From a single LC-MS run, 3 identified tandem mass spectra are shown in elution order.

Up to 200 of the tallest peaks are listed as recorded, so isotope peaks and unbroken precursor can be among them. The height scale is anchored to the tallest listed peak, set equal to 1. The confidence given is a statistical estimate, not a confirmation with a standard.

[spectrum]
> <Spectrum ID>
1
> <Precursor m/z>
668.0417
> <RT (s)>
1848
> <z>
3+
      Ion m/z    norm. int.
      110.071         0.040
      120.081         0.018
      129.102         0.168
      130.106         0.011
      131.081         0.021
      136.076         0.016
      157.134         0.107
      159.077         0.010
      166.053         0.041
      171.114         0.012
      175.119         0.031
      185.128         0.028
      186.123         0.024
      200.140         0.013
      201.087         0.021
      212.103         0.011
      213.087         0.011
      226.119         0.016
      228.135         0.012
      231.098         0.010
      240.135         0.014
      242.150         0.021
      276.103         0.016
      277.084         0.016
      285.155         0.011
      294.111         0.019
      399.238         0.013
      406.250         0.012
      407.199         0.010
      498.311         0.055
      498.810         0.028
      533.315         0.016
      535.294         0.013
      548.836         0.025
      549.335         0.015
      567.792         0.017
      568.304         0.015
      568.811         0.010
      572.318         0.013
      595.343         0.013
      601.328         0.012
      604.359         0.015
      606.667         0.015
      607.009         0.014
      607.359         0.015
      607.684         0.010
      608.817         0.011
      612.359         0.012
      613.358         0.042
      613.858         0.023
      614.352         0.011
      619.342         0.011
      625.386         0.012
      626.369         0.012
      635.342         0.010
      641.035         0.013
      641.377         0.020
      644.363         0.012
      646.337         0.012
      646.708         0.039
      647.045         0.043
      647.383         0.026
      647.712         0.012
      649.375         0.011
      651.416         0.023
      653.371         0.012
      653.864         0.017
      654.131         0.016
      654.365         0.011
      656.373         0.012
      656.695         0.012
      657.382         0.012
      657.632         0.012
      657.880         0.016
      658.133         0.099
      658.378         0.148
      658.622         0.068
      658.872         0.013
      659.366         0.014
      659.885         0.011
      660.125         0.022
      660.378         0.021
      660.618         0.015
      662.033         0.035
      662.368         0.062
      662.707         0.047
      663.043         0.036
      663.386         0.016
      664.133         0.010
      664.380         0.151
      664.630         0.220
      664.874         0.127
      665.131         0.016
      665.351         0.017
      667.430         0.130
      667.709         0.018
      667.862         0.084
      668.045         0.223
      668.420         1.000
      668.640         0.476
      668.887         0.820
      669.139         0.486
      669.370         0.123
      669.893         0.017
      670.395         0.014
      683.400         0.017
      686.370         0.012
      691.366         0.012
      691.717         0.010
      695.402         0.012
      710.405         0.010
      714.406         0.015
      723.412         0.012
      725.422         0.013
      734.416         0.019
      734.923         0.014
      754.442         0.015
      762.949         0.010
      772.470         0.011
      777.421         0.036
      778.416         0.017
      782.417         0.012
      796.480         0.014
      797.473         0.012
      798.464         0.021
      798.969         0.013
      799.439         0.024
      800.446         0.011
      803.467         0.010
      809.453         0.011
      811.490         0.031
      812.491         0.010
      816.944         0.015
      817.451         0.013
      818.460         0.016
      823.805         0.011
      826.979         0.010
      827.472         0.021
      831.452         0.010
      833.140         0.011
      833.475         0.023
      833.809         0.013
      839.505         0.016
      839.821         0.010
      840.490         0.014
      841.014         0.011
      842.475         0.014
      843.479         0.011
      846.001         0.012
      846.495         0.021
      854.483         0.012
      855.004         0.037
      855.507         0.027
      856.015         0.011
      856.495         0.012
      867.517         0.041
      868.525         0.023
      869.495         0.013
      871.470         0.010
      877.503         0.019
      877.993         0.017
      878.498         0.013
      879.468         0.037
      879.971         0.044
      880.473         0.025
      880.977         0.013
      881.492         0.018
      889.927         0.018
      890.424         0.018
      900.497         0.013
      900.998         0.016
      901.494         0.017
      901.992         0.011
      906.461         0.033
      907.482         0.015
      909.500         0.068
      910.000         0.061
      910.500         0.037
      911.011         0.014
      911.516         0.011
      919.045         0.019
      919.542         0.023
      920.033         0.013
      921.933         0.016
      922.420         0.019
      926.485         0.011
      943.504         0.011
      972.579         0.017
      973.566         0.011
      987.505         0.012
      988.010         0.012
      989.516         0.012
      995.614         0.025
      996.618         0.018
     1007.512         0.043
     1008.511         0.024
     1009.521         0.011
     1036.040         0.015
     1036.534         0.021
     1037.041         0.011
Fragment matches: 157.134 is a2; 166.053 is y1; 185.128 is b2; 242.150 is b3; 276.103 is y2-H2O; 277.084 is y2-NH3; 294.111 is y2; 399.238 is int. QAAK; 407.199 is y3; 498.311 is b10²⁺; 498.810 is b10²⁺ M+1; 535.294 is y4; 548.836 is b11²⁺; 549.335 is b11²⁺ M+1; 568.304 is y9²⁺; 568.811 is y9²⁺ M+1; 604.359 is b12-H2O²⁺; 606.667 is y16³⁺; 613.358 is b12²⁺; 613.858 is b12²⁺ M+1; 644.363 is y17³⁺; 646.708 is prec-CH4SO³⁺; 647.045 is prec-CH4SO³⁺ M+1; 647.383 is prec-CH4SO³⁺ M+2; 647.712 is prec-CH4SO³⁺ M+3; 662.033 is prec-H2O³⁺; 662.368 is prec-NH3³⁺; 662.707 is prec-NH3³⁺ M+1; 663.043 is prec-NH3³⁺ M+2; 668.045 is prec³⁺; 725.422 is b14-H2O²⁺; 734.416 is b14²⁺; 734.923 is b14²⁺ M+1; 777.421 is y6; 796.480 is b8; 798.464 is b15²⁺; 798.969 is b15²⁺ M+1; 816.944 is y14²⁺; 817.451 is y14²⁺ M+1; 846.001 is b16-H2O²⁺; 846.495 is b16-NH3²⁺; 855.004 is b16²⁺; 855.507 is b16²⁺ M+1; 856.015 is b16²⁺ M+2; 867.517 is b9; 868.525 is b9 M+1; 877.503 is y16-CH4SO²⁺; 900.497 is y16-H2O²⁺; 900.998 is y16-NH3²⁺; 901.494 is y16-NH3²⁺ M+1; 901.992 is y16-NH3²⁺ M+2; 906.461 is y7; 909.500 is y16²⁺; 910.000 is y16²⁺ M+1; 910.500 is y16²⁺ M+2; 919.045 is b17²⁺; 919.542 is b17²⁺ M+1; 943.504 is y8-CH4SO; 989.516 is y8-H2O; 995.614 is b10; 996.618 is b10 M+1; 1007.512 is y8; 1008.511 is y8 M+1; 1009.521 is y8 M+2
Call: AIGKARQAAKTEIEKLQM(ox)
Est. probability: 99%
Mods: oxidation on M18; Calculated mass: 2001.1041 Da; Neutral mass: 2001.103 Da

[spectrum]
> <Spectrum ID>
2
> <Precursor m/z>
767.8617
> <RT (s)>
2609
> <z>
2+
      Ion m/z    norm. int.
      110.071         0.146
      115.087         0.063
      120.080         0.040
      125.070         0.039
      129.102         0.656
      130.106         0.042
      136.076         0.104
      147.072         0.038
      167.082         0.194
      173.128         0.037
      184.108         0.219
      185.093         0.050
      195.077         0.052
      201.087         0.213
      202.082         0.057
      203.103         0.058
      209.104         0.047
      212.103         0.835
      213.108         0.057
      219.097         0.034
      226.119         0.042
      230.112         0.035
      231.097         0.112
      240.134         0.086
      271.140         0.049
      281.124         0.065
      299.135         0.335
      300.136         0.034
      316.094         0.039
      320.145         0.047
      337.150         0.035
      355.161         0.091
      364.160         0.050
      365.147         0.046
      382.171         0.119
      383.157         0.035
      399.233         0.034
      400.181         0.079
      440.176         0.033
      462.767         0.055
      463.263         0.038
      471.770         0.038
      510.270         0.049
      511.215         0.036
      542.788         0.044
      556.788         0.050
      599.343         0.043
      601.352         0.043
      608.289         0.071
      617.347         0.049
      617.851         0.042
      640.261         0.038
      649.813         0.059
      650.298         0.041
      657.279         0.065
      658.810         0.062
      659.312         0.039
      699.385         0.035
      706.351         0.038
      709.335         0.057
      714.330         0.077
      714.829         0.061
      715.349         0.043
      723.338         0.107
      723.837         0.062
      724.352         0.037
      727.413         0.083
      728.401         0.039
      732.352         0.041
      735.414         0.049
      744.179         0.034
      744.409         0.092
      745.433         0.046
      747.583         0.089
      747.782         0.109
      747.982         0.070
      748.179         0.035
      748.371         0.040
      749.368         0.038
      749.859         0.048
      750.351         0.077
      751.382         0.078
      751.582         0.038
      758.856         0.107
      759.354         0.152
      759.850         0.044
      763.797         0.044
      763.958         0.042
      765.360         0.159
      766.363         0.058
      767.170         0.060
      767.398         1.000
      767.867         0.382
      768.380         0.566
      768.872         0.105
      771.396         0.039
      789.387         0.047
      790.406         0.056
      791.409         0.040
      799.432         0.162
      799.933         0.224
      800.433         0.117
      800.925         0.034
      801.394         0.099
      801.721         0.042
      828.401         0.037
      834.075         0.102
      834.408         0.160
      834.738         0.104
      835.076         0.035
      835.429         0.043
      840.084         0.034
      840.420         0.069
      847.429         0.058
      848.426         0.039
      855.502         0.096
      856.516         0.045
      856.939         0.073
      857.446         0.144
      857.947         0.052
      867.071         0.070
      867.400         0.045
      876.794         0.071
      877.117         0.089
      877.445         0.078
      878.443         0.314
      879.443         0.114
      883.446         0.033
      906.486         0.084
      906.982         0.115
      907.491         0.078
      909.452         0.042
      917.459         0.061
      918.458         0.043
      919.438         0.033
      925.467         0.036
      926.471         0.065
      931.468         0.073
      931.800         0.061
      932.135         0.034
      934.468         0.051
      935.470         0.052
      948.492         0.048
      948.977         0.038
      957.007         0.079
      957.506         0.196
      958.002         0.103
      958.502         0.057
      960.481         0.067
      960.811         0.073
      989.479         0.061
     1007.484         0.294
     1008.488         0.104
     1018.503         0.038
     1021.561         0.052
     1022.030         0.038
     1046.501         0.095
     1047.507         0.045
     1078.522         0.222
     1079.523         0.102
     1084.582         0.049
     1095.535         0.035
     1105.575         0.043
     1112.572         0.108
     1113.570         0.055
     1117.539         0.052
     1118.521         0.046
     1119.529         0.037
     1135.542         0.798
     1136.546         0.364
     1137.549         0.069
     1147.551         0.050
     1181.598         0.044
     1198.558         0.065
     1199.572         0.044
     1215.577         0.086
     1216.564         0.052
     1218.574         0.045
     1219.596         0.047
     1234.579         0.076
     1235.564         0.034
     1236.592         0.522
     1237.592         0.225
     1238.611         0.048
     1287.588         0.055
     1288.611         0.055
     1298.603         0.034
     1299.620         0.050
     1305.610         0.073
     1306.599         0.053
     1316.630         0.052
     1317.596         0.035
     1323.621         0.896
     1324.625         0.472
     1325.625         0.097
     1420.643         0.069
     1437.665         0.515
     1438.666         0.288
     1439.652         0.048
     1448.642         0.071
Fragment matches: 184.108 is a2; 195.077 is b2-NH3; 201.087 is y2-H2O; 202.082 is int. NS; 203.103 is int. TE-CO; 212.103 is b2; 213.108 is b2 M+1; 219.097 is y2; 230.112 is int. TGA; 231.097 is int. TE; 271.140 is a3; 281.124 is b3-H2O; 299.135 is b3; 300.136 is b3 M+1; 320.145 is y3; 382.171 is b4-H2O; 383.157 is b4-NH3; 399.233 is int. EIR; 400.181 is b4; 440.176 is b5-NH3; 511.215 is b6-NH3; 556.788 is b11²⁺; 608.289 is b12²⁺; 640.261 is b7-NH3; 649.813 is b13-H2O²⁺; 650.298 is b13-NH3²⁺; 657.279 is b7; 714.330 is b14-H2O²⁺; 714.829 is b14-H2O²⁺ M+1; 723.338 is b14²⁺; 723.837 is b14²⁺ M+1; 758.856 is prec-H2O²⁺; 759.354 is prec-NH3²⁺; 759.850 is prec-NH3²⁺ M+1; 765.360 is y7; 766.363 is y7 M+1; 767.867 is prec²⁺; 878.443 is y8; 879.443 is y8 M+1; 909.452 is b9-NH3; 926.471 is b9; 989.479 is y9-H2O; 1007.484 is y9; 1008.488 is y9 M+1; 1078.522 is y10; 1079.523 is y10 M+1; 1084.582 is a11; 1095.535 is b11-NH3; 1112.572 is b11; 1113.570 is b11 M+1; 1117.539 is y11-H2O; 1118.521 is y11-NH3; 1119.529 is y11-NH3 M+1; 1135.542 is y11; 1136.546 is y11 M+1; 1137.549 is y11 M+2; 1198.558 is b12-NH3; 1199.572 is b12-NH3 M+1; 1215.577 is b12; 1218.574 is y12-H2O; 1236.592 is y12; 1237.592 is y12 M+1; 1305.610 is y13-H2O; 1316.630 is b13; 1323.621 is y13; 1324.625 is y13 M+1; 1325.625 is y13 M+2; 1420.643 is y14-NH3; 1437.665 is y14; 1438.666 is y14 M+1
Call: PNSTGAEIRSVCTEA
Est. probability: 99%
Mods: none; Calculated mass: 1533.7093 Da; Neutral mass: 1533.709 Da

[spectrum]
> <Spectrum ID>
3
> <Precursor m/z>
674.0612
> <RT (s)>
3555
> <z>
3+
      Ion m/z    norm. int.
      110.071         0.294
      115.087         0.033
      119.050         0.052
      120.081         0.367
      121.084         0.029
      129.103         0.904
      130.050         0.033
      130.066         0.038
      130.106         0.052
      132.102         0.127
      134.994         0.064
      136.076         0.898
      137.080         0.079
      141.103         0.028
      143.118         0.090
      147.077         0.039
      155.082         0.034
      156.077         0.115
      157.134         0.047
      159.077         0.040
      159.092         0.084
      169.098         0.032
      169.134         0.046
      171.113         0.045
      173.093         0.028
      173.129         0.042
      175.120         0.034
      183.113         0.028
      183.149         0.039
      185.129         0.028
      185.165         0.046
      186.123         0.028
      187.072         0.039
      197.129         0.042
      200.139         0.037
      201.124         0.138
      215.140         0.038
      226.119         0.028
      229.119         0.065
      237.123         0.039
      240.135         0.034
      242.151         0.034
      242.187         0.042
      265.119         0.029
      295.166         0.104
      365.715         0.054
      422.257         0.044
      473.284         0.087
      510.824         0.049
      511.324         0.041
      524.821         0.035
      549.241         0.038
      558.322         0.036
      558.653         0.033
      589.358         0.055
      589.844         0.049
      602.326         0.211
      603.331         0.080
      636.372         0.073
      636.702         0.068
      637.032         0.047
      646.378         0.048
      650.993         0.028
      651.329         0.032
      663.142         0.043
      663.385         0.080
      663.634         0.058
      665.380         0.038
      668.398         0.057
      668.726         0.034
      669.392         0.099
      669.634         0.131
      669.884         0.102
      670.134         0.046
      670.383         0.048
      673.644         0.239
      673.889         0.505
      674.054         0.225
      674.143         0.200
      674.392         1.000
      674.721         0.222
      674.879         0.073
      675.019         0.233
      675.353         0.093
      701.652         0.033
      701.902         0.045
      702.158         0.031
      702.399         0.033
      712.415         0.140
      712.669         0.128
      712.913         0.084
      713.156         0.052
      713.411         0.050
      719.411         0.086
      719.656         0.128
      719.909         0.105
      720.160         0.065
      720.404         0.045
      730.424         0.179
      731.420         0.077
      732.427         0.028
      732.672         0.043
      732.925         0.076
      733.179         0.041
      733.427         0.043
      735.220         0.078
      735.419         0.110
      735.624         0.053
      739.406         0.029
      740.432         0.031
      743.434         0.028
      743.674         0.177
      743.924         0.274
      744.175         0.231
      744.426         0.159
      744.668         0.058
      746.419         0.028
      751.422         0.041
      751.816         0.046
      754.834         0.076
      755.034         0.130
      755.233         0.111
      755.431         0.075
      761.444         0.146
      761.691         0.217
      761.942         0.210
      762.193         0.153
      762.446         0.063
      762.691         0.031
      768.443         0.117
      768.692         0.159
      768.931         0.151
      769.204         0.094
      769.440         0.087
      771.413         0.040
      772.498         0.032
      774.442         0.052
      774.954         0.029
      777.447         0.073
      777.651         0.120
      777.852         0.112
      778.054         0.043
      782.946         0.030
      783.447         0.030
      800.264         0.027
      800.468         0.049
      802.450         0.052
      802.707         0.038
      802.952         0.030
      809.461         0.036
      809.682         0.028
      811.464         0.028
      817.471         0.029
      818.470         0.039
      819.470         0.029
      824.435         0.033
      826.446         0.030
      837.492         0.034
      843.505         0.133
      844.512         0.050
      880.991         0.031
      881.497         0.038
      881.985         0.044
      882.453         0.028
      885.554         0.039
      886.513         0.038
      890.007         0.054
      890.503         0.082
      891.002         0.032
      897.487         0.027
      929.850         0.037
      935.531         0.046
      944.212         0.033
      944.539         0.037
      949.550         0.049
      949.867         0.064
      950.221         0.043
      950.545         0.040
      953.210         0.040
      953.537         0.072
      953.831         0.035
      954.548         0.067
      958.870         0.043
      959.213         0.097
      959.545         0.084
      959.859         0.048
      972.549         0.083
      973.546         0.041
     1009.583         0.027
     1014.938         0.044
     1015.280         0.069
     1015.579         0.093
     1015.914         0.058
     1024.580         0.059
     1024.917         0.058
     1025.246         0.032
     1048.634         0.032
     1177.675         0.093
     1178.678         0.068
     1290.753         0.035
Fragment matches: 120.081 is F immonium; 121.084 is F immonium M+1; 132.102 is y1; 136.076 is Y immonium; 137.080 is Y immonium M+1; 242.151 is y2-H2O; 242.187 is b2; 365.715 is y6²⁺; 422.257 is y7²⁺; 473.284 is y4; 524.821 is b8²⁺; 602.326 is y5; 603.331 is y5 M+1; 636.372 is y15³⁺; 636.702 is y15³⁺ M+1; 637.032 is y15³⁺ M+2; 712.415 is y6-H2O; 730.424 is y6; 843.505 is y7; 844.512 is y7 M+1; 880.991 is y14-H2O²⁺; 881.497 is y14-H2O²⁺ M+1; 890.007 is y14²⁺; 890.503 is y14²⁺ M+1; 891.002 is y14²⁺ M+2; 972.549 is y8; 973.546 is y8 M+1; 1048.634 is b8; 1177.675 is b9; 1178.678 is b9 M+1; 1290.753 is b10
Call: LKFRLNLYELKEGRQI
Est. probability: 99%
Mods: none; Calculated mass: 2019.1629 Da; Neutral mass: 2019.162 Da

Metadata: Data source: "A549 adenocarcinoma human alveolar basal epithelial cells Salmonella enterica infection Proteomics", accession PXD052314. Species listed for the study: Escherichia coli and Homo sapiens. Recorded for this sample: strain: A549; material: cells. These peptides were analyzed without prior protease digestion. MS instrument: Orbitrap Exploris 480 | fragmentation: HCD.